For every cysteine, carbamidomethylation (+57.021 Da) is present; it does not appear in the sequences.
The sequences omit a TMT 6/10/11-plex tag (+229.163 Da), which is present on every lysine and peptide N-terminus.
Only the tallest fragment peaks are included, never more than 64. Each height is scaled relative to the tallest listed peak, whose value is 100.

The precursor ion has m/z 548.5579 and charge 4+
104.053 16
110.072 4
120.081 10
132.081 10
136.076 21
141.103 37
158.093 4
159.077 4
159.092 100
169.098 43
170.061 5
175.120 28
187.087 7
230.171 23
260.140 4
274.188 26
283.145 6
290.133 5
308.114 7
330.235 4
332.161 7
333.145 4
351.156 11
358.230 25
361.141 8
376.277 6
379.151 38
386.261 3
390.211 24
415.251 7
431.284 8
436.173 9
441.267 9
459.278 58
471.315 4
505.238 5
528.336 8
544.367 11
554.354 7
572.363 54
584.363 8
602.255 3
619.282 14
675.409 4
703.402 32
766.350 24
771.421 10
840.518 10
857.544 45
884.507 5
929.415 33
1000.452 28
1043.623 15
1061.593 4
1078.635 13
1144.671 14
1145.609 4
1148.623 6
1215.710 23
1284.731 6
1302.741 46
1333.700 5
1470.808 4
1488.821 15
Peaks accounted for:
| m/z | ion |
|---|---|
| 175.12 | y1 |
| 274.19 | y2 |
| 857.54 | y5 |
| 1043.62 | y6 |
| 1144.67 | y7 |
| 1215.71 | y8 |
| 1302.74 | y9 |
| 1488.82 | y10 |
| 358.23 | b1 |
| 459.28 | b2 |
| 572.36 | b3 |
| 703.40 | b4 |
| 158.09 | y1-NH3 |
| 840.52 | y5-NH3 |
| 1284.73 | y9-H2O |
| 1470.81 | y10-H2O |
| 441.27 | b2-H2O |
| 554.35 | b3-H2O |
| 330.24 | a1 |
| 431.28 | a2 |
| 544.37 | a3 |
| 675.41 | a4 |
| 159.08 | int SA |
| 584.36 | int PKE |
| 104.05 | imm(M) |
| 159.09 | imm(W) |
| 230.17 | intact tag |
Best match: QTLMWSATWPKEVR
Conf.: 0.99
Modifications: only the fixed ones; Molecular formula: C95[13C]8H161N23[15N]2O25S; Calculated monoisotopic mass: 2190.2025 Da; Share of listed intensity explained: 58%; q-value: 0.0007; Order not shown by the fragments: P10-E12

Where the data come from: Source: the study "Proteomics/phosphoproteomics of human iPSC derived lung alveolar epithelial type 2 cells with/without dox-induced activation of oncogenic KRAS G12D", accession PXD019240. Organism of origin: Homo sapiens. Tryptic digestion, TMT 10-plex labelling of eight samples, pooling, basic reversed-phase HPLC into 12 fractions; each fraction analysed directly for proteome and after phosphopeptide enrichment; HCD on Q Exactive HF-X; MaxQuant/Andromeda peak lists. Experimental condition: strain: iPSC line with NKX2-1 GFP and SFTPC tdTomato reporters; material: iPSC-derived alveolar epithelial type 2 cells; genotype: doxycycline-inducible KRAS G12D in AAVS1; extract: whole proteome; tmt mix: doxycycline vs vehicle. Digestion was done with trypsin. Acquisition instrument: Q Exactive HF-X. Charge deconvolution was applied to those fragments whose charge was readable.